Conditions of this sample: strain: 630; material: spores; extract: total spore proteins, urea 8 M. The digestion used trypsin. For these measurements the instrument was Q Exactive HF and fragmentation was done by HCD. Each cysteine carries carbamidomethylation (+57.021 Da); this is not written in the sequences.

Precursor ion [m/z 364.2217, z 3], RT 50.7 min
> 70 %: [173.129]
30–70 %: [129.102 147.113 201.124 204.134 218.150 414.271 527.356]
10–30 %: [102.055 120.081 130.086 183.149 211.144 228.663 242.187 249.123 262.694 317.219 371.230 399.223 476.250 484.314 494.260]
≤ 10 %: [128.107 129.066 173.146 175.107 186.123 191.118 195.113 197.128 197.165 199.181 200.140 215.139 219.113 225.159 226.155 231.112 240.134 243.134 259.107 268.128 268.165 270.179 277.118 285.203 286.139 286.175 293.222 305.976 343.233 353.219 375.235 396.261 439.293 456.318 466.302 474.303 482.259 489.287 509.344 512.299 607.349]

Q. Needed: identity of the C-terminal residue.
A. It is lysine (K).

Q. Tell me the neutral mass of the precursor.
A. Applying (m/z − 1.00728) × 3 yields 1089.643 Da.

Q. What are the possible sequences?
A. LKEIIEFAK [near certain, 99%]

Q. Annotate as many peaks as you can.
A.
  129.102 y(1)-H2O
  147.113 y(1)
  218.150 y(2)
  201.124 y(2)-NH3
  130.086 y(1)-NH3
  494.260 y(4)
  476.250 y(4)-H2O
  371.230 b(3)
  484.314 b(4)
  120.081 imm F
  242.187 b(2)
  102.055 imm E
  456.318 a(4)
  200.140 y(2)-H2O
  353.219 b(3)-H2O
  343.233 a(3)
  607.349 y(5)
  466.302 b(4)-H2O
  489.287 y(8) 2+
  225.159 b(2)-NH3